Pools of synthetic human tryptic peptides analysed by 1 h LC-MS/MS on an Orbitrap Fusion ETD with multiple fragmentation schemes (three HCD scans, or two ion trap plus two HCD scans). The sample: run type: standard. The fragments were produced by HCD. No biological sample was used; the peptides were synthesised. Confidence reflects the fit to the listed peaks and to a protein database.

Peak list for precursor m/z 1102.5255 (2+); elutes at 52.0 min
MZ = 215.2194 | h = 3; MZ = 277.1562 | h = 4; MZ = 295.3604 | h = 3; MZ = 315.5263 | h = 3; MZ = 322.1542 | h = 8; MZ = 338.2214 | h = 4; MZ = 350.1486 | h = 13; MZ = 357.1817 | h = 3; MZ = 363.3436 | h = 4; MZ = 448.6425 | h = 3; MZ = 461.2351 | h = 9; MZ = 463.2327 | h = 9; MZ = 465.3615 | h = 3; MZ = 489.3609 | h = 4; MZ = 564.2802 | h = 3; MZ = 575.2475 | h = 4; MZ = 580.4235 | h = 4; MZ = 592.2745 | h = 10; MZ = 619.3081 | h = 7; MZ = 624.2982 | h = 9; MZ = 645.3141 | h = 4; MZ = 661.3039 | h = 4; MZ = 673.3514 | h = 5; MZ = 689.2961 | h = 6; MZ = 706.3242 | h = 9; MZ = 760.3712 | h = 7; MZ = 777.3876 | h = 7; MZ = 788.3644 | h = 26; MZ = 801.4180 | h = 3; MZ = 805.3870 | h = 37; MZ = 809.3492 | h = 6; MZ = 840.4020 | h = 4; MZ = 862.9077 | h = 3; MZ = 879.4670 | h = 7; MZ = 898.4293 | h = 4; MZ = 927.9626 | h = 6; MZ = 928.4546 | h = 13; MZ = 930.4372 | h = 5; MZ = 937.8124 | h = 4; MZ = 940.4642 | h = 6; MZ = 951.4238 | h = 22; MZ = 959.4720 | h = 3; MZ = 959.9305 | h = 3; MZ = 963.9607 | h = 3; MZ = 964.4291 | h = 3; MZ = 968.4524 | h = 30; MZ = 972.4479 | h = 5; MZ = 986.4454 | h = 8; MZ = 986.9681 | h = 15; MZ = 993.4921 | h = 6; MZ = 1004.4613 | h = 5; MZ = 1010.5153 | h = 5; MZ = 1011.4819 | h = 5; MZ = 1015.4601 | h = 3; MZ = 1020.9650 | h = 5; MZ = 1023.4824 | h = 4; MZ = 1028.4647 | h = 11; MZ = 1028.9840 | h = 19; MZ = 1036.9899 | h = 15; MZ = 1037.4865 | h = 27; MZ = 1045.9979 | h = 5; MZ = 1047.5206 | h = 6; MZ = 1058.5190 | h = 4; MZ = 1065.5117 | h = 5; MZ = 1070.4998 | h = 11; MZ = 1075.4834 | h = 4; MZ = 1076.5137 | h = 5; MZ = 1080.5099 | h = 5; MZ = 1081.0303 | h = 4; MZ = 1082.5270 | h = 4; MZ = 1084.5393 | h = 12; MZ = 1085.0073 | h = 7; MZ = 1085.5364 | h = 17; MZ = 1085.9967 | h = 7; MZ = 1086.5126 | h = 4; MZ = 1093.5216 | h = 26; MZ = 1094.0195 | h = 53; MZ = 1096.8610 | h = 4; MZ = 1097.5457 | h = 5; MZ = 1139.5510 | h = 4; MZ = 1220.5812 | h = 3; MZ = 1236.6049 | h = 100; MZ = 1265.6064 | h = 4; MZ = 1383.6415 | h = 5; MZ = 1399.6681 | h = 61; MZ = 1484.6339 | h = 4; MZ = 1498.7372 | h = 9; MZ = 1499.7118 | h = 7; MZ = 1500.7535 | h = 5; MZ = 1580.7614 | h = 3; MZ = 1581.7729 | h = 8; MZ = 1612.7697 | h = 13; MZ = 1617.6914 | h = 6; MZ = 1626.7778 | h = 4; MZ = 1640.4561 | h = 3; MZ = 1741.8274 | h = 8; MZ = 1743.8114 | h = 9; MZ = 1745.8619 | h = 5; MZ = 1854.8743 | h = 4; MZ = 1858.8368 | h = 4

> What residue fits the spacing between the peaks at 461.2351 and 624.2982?
For a gap of 163.0631, the match is tyrosine (Y), with residue mass 163.0633.

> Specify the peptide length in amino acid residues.
Its length is 17 residues.

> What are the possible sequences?
WYLENVYPEMRVYNNTL, 0.99

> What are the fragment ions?
y4: 461.24
y5: 624.30
y7: 879.47
y8: 1010.52
y9: 1139.55
y10: 1236.60
y11: 1399.67
y12: 1498.74
y13: 1612.77
y14: 1741.83
y15: 1854.87
y15^2+: 927.96
b2: 350.15
b3: 463.23
b4: 592.27
b5: 706.32
b6: 805.39
b7: 968.45
b8: 1065.51
b12: 1580.76
b13: 1743.81
b15^2+: 986.45
b16^2+: 1036.99
y8-NH3: 993.49
y14-NH3^2+: 862.91
b5-NH3: 689.30
b6-NH3: 788.36
b7-NH3: 951.42
b16-NH3^2+: 1028.46
a2: 322.15
a4: 564.28
a6: 777.39
parent-H2O^2+: 1093.52
parent-NH3^2+: 1094.02
internal-YL: 277.16
b16^2+ M+1: 1037.49

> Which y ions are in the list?
y4, y5, y7, y8, y9, y10, y11, y12, y13, y14 and y15.